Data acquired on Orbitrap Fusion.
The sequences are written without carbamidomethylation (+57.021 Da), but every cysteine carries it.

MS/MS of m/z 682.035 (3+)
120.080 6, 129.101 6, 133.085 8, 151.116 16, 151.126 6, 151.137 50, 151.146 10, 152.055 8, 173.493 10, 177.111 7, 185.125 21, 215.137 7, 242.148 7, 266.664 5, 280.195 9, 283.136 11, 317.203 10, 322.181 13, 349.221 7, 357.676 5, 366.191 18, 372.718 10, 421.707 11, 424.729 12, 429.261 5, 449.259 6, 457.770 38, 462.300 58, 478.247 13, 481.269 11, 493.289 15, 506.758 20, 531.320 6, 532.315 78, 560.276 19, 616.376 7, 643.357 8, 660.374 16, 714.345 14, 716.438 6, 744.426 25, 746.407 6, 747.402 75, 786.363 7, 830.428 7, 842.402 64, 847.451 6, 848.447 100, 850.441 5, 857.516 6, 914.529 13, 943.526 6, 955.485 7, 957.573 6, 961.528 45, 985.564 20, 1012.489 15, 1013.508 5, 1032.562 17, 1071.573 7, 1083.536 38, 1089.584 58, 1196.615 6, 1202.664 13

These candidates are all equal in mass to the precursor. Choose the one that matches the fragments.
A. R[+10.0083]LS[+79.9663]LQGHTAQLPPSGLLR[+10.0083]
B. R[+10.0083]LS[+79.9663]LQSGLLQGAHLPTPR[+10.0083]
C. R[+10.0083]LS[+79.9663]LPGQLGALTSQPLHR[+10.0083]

Candidate C, R[+10.0083]LS[+79.9663]LPGQLGALTSQPLHR[+10.0083]. Count the b and y ions that match: 4 for A, 3 for B and 24 for C.

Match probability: 99%
Annotation: y1+ (185.125) | int. LT (215.137) | int. QL (242.148) | y4++ (266.664) | b2+ (280.195) | int. PGQ (283.136) | y2+ (322.181) | b3-H3PO4+ (349.221) | b6++ (357.676) | b7-H3PO4++ (372.718) | b7++ (421.707) | y7++ (424.729) | b8-H3PO4++ (429.261) | b9-H3PO4++ (457.770) | b4-H3PO4+ (462.300) | b8++ (478.247) | y8++ (481.269) | b10-H3PO4++ (493.289) | b9++ (506.758) | y4+ (532.315) | b4+ (560.276) | b6-H3PO4+ (616.376) | y5+ (660.374) | b6+ (714.345) | b7-H3PO4+ (744.426) | y6+ (747.402) | y7-H2O+ (830.428) | b7+ (842.402) | y7+ (848.447) | b8-H3PO4+ (857.516) | b9-H3PO4+ (914.529) | y8-H2O+ (943.526) | b8+ (955.485) | y8+ (961.528) | b10-H3PO4+ (985.564) | y9+ (1032.562) | y10-H2O+ (1071.573) | b10+ (1083.536) | y10+ (1089.584) | b11+ (1196.615) | y11+ (1202.664)